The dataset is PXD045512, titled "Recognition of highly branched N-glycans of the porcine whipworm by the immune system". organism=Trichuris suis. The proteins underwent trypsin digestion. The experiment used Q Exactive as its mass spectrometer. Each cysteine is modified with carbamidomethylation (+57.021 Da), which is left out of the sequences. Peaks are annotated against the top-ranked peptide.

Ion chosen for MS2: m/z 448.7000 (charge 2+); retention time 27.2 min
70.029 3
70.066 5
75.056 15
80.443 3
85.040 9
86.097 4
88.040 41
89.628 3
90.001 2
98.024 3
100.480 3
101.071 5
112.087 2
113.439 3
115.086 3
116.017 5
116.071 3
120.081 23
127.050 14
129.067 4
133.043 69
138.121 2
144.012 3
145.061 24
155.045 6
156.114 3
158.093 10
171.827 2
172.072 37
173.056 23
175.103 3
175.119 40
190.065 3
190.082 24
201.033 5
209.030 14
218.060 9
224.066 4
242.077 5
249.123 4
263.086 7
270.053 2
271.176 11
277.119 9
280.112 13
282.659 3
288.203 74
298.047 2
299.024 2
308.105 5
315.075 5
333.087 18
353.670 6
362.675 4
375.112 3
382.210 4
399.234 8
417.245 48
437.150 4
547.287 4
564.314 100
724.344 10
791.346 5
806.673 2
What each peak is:
m/z 86.097: imm. L/I
m/z 88.040: a1
m/z 112.087: imm. R-NH3
m/z 120.081: imm. F
m/z 133.043: imm. C(cam)
m/z 145.061: a2
m/z 155.045: b2-H2O
m/z 158.093: y1-NH3
m/z 173.056: b2
m/z 175.119: y1
m/z 190.065: GC-CO internal
m/z 218.060: GC internal
m/z 249.123: FE-CO internal
m/z 271.176: y2-NH3
m/z 277.119: FE internal
m/z 280.112: CF-CO internal
m/z 282.659: y4^2+
m/z 288.203: y2
m/z 308.105: CF internal
m/z 315.075: b3-H2O
m/z 333.087: b3
m/z 353.670: y5-H2O^2+
m/z 362.675: y5^2+
m/z 399.234: y3-H2O
m/z 417.245: y3
m/z 437.150: CFE internal
m/z 547.287: y4-NH3
m/z 564.314: y4
m/z 724.344: y5
Potential peptides:
  DGCFELR: confident
PTMs: only the fixed ones; Theoretical neutral mass: 895.3858 Da; Explained intensity: 73%; Backbone bonds with an ion: 5 of 6; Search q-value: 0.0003; Protein match: Uncharacterized protein (M514_10152, A0A085N0C9); Protein positions: 262-268; Precursor neutral mass: 895.385 Da; Order taken from the database: D1-G2